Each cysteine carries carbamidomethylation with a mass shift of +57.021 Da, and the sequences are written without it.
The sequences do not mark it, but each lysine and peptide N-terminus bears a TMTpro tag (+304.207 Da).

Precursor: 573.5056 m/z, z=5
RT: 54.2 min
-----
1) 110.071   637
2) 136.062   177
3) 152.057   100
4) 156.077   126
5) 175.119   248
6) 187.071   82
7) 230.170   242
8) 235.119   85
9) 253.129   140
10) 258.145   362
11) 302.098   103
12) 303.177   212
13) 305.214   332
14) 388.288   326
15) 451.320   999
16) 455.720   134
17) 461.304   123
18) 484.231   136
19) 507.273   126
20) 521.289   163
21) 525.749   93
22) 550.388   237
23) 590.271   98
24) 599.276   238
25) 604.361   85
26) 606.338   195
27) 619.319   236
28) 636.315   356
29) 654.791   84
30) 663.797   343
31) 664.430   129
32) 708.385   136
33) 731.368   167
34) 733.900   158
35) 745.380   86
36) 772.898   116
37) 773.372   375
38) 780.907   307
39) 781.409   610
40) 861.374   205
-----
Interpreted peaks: 110.071 -> H immonium | 305.214 -> tag ion | 451.320 -> y1 | 455.720 -> b5^2 | 484.231 -> b6^2 | 521.289 -> b2 | 525.749 -> b7-H2O^2 | 550.388 -> y2 | 590.271 -> b8-H2O^2 | 599.276 -> b8^2 | 619.319 -> b11^3 | 636.315 -> b3 | 654.791 -> b9-H2O^2 | 663.797 -> b9^2 | 664.430 -> y3 | 745.380 -> a4 | 773.372 -> b4
Match: TDDHHGTEEPKQDTNVK
Match confidence: 99%
Calculated mass: 2862.4929 Da; Share of listed intensity explained: 51%; Bond coverage: 11 of 16; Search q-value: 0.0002; Organism: Homo sapiens; Neutral mass: 2862.492 Da; Residues the ladder does not order: T1-D2, T7-E8, P10-K11, Q12-T14

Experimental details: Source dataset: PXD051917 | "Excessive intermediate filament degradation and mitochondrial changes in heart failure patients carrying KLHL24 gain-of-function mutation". Sample source (organism): Homo sapiens. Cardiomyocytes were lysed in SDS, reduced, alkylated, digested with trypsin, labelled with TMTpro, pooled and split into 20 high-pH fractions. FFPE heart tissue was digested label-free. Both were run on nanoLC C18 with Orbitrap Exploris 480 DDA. Digestion: trypsin. Precursors were fragmented using HCD; instrument: Orbitrap Exploris 480.